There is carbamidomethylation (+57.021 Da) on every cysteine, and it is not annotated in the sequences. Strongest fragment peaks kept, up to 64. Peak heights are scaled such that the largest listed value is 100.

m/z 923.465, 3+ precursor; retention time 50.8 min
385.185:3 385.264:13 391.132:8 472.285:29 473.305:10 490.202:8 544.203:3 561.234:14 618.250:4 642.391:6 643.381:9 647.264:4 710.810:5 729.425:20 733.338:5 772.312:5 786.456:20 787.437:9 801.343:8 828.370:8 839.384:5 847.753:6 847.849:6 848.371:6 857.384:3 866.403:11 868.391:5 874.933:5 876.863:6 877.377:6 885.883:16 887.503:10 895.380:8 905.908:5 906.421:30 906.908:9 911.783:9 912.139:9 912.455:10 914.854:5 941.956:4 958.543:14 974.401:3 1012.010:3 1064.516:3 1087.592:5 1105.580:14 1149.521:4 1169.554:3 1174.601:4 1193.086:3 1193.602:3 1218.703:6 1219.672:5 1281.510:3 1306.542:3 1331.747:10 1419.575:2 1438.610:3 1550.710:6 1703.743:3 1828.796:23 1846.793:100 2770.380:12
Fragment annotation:
472.285 y4
642.391 y6 +GI
729.425 y7 +S
786.456 y8 +G
887.503 y9 +T
958.543 y10 +A
1105.580 y11 +F
1218.703 y12 +L
1331.747 y13 +L
391.132 b3 +M[Oxidation]DQ
490.202 b4 +V
561.234 b5 +A
1550.710 b14
1087.592 y11-18
1012.010 y19-17(2+)
544.203 b5-17
1306.542 b12-18
Top hit: M[Oxidation]DQVAPAEDYSTILLFATGSGISPIR (90%)
Modifications: oxidation on M1; Bonds covered: 12 of 25; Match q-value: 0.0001; Residues whose order the peaks leave open: M1-Q3, P6-I13, G21-I22, S23-R26

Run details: The study looks for phosphoproteins that act downstream of SnRK2 protein kinases in abscisic acid (ABA) signalling in the moss Physcomitrella patens. Phosphoproteomes of a SnRK2 quadruple knockout mutant were measured by label-free LC-MS/MS, presumably alongside wild type. Sample details: organism: Physcomitrella patens. The enzyme used for digestion was trypsin. Instrument = TripleTOF 5600.